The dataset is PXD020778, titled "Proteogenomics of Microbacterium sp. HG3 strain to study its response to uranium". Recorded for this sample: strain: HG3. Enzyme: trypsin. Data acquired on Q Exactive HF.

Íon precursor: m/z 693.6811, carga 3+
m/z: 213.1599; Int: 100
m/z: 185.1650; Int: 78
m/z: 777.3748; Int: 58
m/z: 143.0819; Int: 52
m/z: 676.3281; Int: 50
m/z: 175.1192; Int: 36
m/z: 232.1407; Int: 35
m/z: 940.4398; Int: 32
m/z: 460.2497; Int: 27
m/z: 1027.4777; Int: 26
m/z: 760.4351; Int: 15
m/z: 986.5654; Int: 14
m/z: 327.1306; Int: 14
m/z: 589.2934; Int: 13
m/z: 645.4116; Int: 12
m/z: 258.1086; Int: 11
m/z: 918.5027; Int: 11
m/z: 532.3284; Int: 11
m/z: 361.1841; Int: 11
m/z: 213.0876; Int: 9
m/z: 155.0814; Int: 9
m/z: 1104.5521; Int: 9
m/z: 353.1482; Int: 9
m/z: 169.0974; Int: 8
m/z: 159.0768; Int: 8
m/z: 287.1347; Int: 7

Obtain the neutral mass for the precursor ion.
The neutral mass is 2078.021 Da, from (m/z − 1.00728) × 3.

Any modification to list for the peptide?
Nope.

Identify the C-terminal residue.
Arginine (R).

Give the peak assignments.
y1 175.1192; y2 232.1407; y3 361.1841; y4 460.2497; y5 589.2934; y6 676.3281; y7 777.3748; y8 940.4398; y9 1027.4777; b2 213.1599; a2 185.1650; internal GT 159.0768; internal PD 213.0876; internal QE 258.1086

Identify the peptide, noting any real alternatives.
LVLPDGTVQESYTSEVEGR
P(correct): 0.99

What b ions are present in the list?
b2.

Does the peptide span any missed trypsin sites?
Zero missed sites.

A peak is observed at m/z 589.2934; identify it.
The signal at m/z 589.2934 is annotated y5: the last 5 residues (EVEGR), charge 1+.